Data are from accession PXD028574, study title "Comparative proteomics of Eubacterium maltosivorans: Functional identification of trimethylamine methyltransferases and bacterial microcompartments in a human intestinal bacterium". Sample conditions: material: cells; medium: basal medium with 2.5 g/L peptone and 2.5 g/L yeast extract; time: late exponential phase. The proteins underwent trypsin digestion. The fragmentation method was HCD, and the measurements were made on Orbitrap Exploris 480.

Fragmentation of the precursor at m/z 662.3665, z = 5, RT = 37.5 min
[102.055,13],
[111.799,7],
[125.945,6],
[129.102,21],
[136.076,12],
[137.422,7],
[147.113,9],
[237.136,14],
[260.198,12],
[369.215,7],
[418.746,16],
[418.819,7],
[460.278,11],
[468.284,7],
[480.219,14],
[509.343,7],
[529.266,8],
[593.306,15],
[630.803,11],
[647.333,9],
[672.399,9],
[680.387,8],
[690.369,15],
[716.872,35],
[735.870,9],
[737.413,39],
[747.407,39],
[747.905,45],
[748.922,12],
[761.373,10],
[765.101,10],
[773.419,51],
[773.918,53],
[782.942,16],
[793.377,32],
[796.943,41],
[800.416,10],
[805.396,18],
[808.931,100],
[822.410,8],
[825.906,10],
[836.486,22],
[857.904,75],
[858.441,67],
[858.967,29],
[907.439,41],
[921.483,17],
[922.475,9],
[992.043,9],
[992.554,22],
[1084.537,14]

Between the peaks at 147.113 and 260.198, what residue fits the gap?
Gap 113.085: leucine or isoleucine (L/I), residue mass 113.084.

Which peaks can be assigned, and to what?
147.113 y1 +K, 260.198 y2 +L, 460.278 y4 +AE, 690.369 y6 +TE, 805.396 y7 +D, 716.872 y12^2, 773.419 y13^2 +I, 808.931 y14^2 +A, 992.043 y18^2, 237.136 b2 +HV, 480.219 b4 +EN, 593.306 b5 +I, 822.410 b7 +TQ, 921.483 b8 +V, 1084.537 b9 +Y, 747.407 b13^2, 796.943 b14^2 +V, 765.101 b20^3, 129.102 y1-H2O, 800.416 y14-NH3^2, 102.055 imm E, 136.076 imm Y, 747.905 b13^2 iso1, 773.918 y13^2 iso1

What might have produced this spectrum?
HVENITQVYKLPAVVAINRFPLDTEAELK 99%

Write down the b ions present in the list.
b2, b4, b5, b7, b8, b9, b13, b14 and b20.

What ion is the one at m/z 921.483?
mz=921.483; ion=b8; description=the first 8 residues (HVENITQV), charge 1+

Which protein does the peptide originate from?
Formate--tetrahydrofolate ligase (fhs, A0A4P9C900), residues 365 to 393.

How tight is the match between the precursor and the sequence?
Compared with the calculated m/z (662.3668), the error amounts to -0.5 ppm.